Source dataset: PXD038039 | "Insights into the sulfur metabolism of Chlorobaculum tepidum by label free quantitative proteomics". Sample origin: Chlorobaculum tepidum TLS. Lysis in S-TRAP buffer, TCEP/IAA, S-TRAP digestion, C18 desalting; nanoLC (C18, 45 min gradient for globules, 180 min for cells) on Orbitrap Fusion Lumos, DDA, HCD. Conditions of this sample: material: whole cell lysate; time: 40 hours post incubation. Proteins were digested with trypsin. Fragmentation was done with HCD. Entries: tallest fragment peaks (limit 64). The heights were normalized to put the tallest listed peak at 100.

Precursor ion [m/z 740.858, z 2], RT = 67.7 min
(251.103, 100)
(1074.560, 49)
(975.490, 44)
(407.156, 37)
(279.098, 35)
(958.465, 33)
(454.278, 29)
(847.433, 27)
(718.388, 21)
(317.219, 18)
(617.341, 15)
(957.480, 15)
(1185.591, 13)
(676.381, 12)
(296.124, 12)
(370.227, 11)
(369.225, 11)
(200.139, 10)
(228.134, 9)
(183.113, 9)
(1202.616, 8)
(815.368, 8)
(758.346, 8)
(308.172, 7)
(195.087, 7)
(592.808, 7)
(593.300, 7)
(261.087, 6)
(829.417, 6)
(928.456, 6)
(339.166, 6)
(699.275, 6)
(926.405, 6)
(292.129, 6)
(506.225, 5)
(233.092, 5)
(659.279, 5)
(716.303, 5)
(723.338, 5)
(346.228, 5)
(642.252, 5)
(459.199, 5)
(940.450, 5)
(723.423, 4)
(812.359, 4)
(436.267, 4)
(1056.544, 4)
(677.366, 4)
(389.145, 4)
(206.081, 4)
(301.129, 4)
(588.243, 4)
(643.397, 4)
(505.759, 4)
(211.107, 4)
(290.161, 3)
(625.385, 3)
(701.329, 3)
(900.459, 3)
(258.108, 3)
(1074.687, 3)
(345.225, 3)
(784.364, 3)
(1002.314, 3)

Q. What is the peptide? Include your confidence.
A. DYQVQETYHGIK, 99%

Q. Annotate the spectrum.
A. 195.087 -> int HG, 200.139 -> int QV-CO, 228.134 -> int QV, 251.103 -> a2, 258.108 -> int QE, 261.087 -> b2-H2O, 279.098 -> b2, 292.129 -> int YQ, 301.129 -> int YH, 308.172 -> int HGI, 317.219 -> y3, 389.145 -> b3-H2O, 407.156 -> b3, 436.267 -> y4-H2O, 454.278 -> y4, 459.199 -> int TYHG, 506.225 -> b4, 592.808 -> y10-H2O^2, 593.300 -> y10-NH3^2, 617.341 -> y5, 718.388 -> y6, 829.417 -> y7-H2O, 847.433 -> y7, 957.480 -> y8-H2O, 958.465 -> y8-NH3, 975.490 -> y8, 1056.544 -> y9-H2O, 1074.560 -> y9, 1185.591 -> y10-NH3, 1202.616 -> y10

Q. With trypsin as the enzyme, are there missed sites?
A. No missed sites.

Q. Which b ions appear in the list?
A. b2, b3 and b4.

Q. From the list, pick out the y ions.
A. y3, y4, y5, y6, y7, y8, y9 and y10.